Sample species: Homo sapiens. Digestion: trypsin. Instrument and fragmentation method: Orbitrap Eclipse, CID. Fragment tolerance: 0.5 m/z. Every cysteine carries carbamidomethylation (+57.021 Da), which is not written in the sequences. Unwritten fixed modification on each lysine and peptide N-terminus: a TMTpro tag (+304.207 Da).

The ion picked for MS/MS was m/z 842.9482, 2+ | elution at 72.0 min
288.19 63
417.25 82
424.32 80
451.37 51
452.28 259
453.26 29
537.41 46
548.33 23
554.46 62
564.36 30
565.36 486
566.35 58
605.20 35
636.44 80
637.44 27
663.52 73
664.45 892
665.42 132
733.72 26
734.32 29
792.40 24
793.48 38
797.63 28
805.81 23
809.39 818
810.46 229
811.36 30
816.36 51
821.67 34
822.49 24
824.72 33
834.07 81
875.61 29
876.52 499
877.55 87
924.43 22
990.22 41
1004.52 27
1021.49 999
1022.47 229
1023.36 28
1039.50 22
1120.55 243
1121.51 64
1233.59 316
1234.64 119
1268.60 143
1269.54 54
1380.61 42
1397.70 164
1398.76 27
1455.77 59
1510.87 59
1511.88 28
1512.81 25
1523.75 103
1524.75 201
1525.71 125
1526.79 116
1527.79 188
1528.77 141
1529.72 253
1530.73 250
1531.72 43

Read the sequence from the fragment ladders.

The neutral mass calculated from the precursor m/z 842.9482 and charge 2+ is 1683.882 Da.

y ions read from the C-terminal end; the starting point is water plus a proton (19.018):
y2 288.19: +269.17 = possibly L/I + R (order not shown)
y3 417.25: +129.06 = E
y? 809.39: +392.14 = an open gap
y? 924.43: +115.04 = D
y? 1021.49: +97.06 = P
y? 1120.55: +99.06 = V
y? 1233.59: +113.04 = L/I
Mass difference, last y ion to MH+: 451.30 = F with the terminal +304.21

b ions read from the N-terminal end; the starting point is a proton (1.007):
b1 452.28: +451.27 = F with the terminal +304.21
b2 565.36: +113.08 = L/I
b3 664.45: +99.09 = V
b5 876.52: +212.07 = possibly D + P, or L/I + V (order not shown)
b6 1039.50: +162.98 = Y
b8 1268.60: +229.10 = possibly D + N, or Q + T (order not shown)
b9 1397.70: +129.10 = E
b10 1510.87: +113.17 = L/I
The whole peptide (MH+ - H2O) lies 156.01 above the last b ion, matching R

Partial sequence: FLVPDY[229.10]ELR. L is written for L/I.

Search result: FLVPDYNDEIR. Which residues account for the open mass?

- ND: calculated 229.070, observed 229.10
Calculated mass 1683.879 Da; observed 1683.882 Da.

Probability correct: 99%
Marked peaks: [(288.19, "y2"), (417.25, "y3"), (809.39, "y6"), (924.43, "y7"), (1021.49, "y8"), (1120.55, "y9"), (1233.59, "y10"), (452.28, "b1"), (565.36, "b2"), (664.45, "b3"), (876.52, "b5"), (1039.50, "b6"), (1268.60, "b8"), (1397.70, "b9"), (1510.87, "b10"), (792.40, "y6-NH3"), (1004.52, "y8-NH3"), (548.33, "b2-NH3"), (1380.61, "b9-NH3"), (424.32, "a1"), (537.41, "a2"), (636.44, "a3"), (834.07, "precursor-H2O++"), (453.26, "b1 iso1"), (566.35, "b2 iso1"), (665.42, "b3 iso1"), (810.46, "y6 iso1"), (877.55, "b5 iso1"), (1022.47, "y8 iso1"), (1121.51, "y9 iso1"), (1234.64, "y10 iso1"), (1269.54, "b8 iso1"), (1398.76, "b9 iso1"), (1511.88, "b10 iso1")]